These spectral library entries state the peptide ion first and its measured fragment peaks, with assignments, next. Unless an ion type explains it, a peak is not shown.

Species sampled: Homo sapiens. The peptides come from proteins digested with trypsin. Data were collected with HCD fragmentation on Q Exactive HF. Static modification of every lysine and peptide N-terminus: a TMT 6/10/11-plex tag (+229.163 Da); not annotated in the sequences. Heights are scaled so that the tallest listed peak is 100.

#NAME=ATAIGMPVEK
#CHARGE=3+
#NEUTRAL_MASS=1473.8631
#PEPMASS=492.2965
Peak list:
104.054 -> 25.4 [M immonium]
230.171 -> 100.0 [cleaved tag]
273.213 -> 8.7 [a1]
301.207 -> 5.8 [b1]
351.225 -> 14.2 [y4(2+)]
376.277 -> 41.6 [y1]
402.256 -> 13.6 [b2]
445.297 -> 22.4 [a3]
473.294 -> 29.7 [b3]
487.308 -> 6.2 [y2-H2O]
505.320 -> 64.6 [y2]
586.383 -> 18.1 [b4]
604.388 -> 29.6 [y3]
643.400 -> 78.8 [b5]
701.443 -> 22.1 [y4]
774.438 -> 11.5 [b6]
END
Probability correct: 0.99